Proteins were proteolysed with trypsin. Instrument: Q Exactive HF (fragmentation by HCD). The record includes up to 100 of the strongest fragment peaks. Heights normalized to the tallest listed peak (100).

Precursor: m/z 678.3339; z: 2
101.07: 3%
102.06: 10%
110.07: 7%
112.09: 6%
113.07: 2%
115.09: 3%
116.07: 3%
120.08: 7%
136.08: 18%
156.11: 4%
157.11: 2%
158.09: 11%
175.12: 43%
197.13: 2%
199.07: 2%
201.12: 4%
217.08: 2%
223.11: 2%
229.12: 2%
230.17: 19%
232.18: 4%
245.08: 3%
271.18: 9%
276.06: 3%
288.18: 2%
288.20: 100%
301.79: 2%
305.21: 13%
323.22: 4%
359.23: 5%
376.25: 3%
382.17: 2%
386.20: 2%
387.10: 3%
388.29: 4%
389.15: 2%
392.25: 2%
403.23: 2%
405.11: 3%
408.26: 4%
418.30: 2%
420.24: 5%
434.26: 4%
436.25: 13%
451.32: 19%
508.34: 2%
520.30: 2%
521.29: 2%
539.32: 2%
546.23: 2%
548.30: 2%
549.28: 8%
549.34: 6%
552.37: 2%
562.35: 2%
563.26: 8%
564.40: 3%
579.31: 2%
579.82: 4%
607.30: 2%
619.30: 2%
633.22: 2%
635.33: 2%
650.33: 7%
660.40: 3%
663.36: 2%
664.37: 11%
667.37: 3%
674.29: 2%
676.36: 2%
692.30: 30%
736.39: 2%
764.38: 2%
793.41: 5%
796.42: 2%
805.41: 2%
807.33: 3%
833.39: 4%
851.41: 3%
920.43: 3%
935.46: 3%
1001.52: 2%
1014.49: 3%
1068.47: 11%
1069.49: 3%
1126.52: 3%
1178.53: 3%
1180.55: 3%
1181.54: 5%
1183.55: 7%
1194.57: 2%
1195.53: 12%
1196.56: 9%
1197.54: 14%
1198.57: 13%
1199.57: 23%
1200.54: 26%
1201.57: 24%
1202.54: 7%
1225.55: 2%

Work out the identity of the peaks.
102.06 = immonium E, 112.09 = immonium R-NH3, 157.11 = y1-H2O, 158.09 = y1-NH3, 175.12 = y1, 271.18 = y2-NH3, 288.20 = y2, 305.21 = cleaved tag, 386.20 = y3-NH3, 387.10 = DEC(+57.02)-H2O internal, 389.15 = C(+57.02)DL internal, 403.23 = y3, 405.11 = DEC(+57.02) internal, 408.26 = a1, 436.25 = b1, 546.23 = y4-NH3, 549.34 = b2, 563.26 = y4, 664.37 = b3, 674.29 = y5-H2O, 692.30 = y5, 793.41 = b4, 807.33 = y6, 1068.47 = b6, 1181.54 = b7

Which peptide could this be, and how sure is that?
- (+304.21)-MIDEC(+57.02)DLR, 99%

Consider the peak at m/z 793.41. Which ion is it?
m/z 793.41 is due to b4, that is, the first 4 residues (MIDE), charge 1+.